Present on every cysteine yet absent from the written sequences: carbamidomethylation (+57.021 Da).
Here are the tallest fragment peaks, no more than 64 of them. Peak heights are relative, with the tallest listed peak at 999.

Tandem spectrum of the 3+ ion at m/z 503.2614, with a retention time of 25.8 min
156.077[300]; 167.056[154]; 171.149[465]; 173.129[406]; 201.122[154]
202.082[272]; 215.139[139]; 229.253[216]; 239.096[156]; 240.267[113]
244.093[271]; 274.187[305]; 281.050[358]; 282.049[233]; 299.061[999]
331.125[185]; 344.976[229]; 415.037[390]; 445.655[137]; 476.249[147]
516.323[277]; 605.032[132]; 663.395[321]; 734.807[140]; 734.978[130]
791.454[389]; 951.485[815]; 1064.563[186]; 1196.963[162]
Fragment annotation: 516.323 (y4); 663.395 (y5 +F); 791.454 (y6 +Q); 951.485 (y7 +C); 476.249 (y7++); 1064.563 (y8 +L); 201.122 (b2 +LS); 173.129 (a2); 331.125 (SNE internal)
Sequences that fit:
  LSNELCQFNVRK | almost certain, 99%
Modified residues: only the fixed ones
Monoisotopic mass: 1506.7613 Da
Matched intensity: 35%
Neutral mass: 1506.762 Da
Stretches of unproven order: L1-S2, N3-E4, N9-K12

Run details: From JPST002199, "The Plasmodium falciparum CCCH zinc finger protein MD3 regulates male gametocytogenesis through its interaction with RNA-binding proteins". Sample conditions: organism: Plasmodium falciparum. The proteins underwent trypsin digestion. Dissociation method: HCD.